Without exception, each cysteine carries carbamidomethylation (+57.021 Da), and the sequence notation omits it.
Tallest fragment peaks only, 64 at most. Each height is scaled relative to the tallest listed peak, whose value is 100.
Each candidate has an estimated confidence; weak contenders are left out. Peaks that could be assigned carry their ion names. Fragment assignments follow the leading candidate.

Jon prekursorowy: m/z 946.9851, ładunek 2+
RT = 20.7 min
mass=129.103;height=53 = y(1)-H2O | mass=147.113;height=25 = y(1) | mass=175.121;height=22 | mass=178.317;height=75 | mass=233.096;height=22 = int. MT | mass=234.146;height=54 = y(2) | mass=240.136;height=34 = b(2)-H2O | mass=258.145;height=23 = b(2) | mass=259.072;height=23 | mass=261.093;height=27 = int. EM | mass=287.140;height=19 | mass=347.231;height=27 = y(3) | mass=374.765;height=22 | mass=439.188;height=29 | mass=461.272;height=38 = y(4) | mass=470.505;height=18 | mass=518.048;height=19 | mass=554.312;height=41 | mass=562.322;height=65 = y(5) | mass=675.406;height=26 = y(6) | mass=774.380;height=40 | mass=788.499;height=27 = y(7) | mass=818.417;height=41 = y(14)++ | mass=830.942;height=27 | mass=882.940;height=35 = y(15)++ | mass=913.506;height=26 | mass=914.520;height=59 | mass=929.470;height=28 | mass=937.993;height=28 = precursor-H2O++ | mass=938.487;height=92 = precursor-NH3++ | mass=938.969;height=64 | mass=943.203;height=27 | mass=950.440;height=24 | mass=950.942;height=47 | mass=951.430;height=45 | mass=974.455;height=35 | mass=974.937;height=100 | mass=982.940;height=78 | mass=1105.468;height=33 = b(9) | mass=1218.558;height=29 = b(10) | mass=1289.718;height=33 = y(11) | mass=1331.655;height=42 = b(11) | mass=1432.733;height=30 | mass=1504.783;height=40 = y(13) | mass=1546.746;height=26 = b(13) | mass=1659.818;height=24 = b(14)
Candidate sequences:
#1 KEMTNEEKN[Deamidated]IITNLSK, 0.85
#2 KEMTN[Deamidated]EEKNIITNLSK, 0.10
Positional isomers that this scan does not fully resolve.
Modifications: deamidation on N9 | Elemental formula: C79H137N21O30S | Precursor error: -0.2 ppm | Matched intensity: 48% | Observed mass: 1891.956 Da | Order not shown by the fragments: T4-N5, E6-N9

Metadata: Derived from Homo sapiens. Sample conditions: strain: HepG2; material: cell lysate; extract: biotinylated RNA probe streptavidin pull-down; fraction: gel band 03. The proteins had been digested by trypsin. The instrument used was Orbitrap Fusion Lumos.